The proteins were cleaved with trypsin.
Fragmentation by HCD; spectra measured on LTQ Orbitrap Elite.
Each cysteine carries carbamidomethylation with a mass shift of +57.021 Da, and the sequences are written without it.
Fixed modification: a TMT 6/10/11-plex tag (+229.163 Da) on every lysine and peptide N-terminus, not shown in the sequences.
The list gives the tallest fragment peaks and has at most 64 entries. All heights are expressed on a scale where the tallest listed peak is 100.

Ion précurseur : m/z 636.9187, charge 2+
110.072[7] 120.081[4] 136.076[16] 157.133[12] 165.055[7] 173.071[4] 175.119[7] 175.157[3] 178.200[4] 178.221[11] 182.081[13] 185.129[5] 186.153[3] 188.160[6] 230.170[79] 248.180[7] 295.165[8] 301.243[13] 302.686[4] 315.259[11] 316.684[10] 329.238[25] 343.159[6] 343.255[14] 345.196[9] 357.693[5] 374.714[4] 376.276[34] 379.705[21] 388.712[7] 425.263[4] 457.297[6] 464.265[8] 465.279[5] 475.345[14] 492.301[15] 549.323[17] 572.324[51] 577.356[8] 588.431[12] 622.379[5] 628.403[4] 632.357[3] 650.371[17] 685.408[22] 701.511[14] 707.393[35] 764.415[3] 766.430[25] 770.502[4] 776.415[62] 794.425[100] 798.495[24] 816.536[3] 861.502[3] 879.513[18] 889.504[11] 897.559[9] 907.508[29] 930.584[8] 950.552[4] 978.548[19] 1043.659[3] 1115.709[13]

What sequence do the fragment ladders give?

At charge 2+, a precursor m/z of 636.9187 gives a neutral mass of 1271.823 Da.

y ladder, starting at 19.018 for water plus a proton, read from the C-terminus:
y1 376.276: +357.258 = K(+229.16)
y2 475.345: +99.069 = V
y3 588.431: +113.086 = L/I
y4 701.511: +113.080 = L/I
y5 816.536: +115.025 = D
y6 930.584: +114.048 = N
Mass difference, last y ion to MH+: 342.25 = L/I with the terminal +229.16

Reading from the N-terminal end, the b series starts at a proton (1.007):
b1 343.255: +342.248 = L/I with the terminal +229.16
b2 457.297: +114.042 = N
b3 572.324: +115.027 = D
b4 685.408: +113.084 = L/I
b5 798.495: +113.087 = L/I
b6 897.559: +99.064 = V
(MH+ - H2O) less the final b ion: 357.26 = K(+229.16)

Matched to LNDLLVK, 1271.822 Da calc. These steps cannot tell L from I.

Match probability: 98%
Peaks accounted for: 230.170 whole tag, 315.259 a1, 343.159 int(NDL), 343.255 b1, 376.276 y1, 457.297 b2, 475.345 y2, 572.324 b3, 588.431 y3, 628.403 precursor-NH3(2+), 685.408 b4, 701.511 y4, 770.502 a5, 798.495 b5, 816.536 y5, 897.559 b6, 930.584 y6